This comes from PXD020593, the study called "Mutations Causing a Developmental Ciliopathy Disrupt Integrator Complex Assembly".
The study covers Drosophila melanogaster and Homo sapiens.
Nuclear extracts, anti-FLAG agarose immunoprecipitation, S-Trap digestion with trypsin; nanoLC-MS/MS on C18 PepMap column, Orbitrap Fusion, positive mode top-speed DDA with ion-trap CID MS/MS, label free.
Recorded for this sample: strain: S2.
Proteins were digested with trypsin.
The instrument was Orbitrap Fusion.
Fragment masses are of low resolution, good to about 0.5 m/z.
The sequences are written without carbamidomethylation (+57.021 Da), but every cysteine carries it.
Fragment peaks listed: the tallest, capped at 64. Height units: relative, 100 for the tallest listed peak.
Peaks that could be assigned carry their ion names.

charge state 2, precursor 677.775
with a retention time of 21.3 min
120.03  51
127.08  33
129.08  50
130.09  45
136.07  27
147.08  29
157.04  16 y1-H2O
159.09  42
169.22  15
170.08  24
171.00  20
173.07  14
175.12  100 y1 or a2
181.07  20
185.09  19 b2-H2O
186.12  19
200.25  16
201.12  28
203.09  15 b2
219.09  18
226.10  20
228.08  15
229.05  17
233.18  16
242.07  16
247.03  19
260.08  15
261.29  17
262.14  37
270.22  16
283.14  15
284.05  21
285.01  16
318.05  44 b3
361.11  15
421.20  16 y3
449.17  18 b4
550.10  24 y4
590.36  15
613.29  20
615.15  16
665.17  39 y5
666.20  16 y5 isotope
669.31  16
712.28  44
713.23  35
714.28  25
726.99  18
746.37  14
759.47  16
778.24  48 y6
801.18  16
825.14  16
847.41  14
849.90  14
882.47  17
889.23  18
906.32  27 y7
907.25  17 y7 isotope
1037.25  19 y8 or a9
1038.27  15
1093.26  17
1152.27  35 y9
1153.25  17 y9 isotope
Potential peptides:
* AMDMQLDEMDR (0.99)
Theoretical neutral mass: 1353.5363 Da